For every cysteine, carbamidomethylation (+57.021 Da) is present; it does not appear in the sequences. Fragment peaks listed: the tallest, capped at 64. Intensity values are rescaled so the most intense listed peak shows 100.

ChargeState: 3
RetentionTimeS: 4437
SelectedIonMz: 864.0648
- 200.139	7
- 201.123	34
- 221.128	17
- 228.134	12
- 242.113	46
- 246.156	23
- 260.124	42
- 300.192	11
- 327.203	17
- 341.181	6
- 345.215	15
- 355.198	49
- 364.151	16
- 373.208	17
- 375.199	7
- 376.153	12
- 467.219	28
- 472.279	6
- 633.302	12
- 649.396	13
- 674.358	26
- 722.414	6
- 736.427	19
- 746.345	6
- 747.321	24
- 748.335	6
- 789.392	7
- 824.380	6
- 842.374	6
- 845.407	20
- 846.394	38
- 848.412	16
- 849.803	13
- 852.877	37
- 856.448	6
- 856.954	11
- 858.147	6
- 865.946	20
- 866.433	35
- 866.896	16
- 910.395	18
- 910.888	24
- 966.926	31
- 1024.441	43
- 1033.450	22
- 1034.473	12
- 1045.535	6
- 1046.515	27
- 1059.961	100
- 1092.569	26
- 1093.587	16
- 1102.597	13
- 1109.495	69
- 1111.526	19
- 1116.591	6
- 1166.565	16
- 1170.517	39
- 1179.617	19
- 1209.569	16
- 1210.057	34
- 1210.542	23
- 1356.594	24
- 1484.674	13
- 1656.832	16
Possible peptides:
1. TASIVADLDGYQWHDEDWLEAR [99%]
Mods: none
Formula: C115H164N30O39
Monoisotopic mass: 2589.1772 Da
Precursor error: -1.8 ppm
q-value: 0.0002
Precursor neutral mass: 2589.173 Da
Order taken from the database: T1-A2, G10-Y11, D15-E16, W18-L19, A21-R22
Marked peaks:
246.156,y2
375.199,y3
674.358,y5
789.392,y6
1033.450,y8
1170.517,y9
1356.594,y10
1484.674,y11
852.877,y13^2
910.395,y14^2
966.926,y15^2
1024.441,y16^2
1059.961,y17^2
1109.495,y18^2
1209.569,y20^2
260.124,b3
373.208,b4
472.279,b5
242.113,b3-H2O
355.198,b4-H2O
345.215,a4
201.123,internal SI
300.192,internal SIV

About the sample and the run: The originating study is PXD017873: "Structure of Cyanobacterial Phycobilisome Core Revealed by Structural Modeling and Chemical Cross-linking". Material from Synechocystis sp. PCC 6803 substr. GT-S was analysed. The sample: treatment: BS3 chemical cross-linking. The digesting enzyme was trypsin. Data were collected on Q Exactive HF.